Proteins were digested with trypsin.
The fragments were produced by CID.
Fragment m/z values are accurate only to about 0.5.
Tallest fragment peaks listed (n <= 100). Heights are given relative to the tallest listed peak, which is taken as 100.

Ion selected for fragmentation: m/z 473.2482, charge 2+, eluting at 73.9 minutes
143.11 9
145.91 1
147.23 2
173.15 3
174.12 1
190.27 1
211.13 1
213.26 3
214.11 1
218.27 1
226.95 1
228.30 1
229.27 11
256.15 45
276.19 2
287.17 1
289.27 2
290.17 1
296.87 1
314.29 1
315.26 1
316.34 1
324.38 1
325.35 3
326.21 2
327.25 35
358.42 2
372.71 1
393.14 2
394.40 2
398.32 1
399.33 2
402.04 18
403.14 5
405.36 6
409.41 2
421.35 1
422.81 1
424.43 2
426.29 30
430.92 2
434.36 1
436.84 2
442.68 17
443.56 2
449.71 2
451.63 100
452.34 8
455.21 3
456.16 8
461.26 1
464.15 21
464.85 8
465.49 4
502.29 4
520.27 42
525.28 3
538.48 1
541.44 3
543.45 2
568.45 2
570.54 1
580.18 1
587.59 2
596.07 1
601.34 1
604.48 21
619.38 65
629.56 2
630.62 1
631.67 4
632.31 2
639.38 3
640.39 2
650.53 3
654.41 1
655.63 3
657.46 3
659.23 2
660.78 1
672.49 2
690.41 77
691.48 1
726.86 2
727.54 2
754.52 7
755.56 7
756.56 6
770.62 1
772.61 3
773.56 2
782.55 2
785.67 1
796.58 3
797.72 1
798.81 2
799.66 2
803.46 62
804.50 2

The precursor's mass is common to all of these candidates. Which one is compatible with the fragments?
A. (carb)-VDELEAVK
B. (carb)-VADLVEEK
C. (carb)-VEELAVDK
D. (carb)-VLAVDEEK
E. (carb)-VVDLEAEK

(carb)-VLAVDEEK, labeled D.

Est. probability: 0.85
Labelled peaks:
405.36,y3
520.27,y4
619.38,y5
690.41,y6
803.46,y7
402.04,y7 2+
143.11,b1
256.15,b2
327.25,b3
426.29,b4
541.44,b5
502.29,y4-H2O
464.15,precursor-H2O 2+
691.48,y6 iso1
804.50,y7 iso1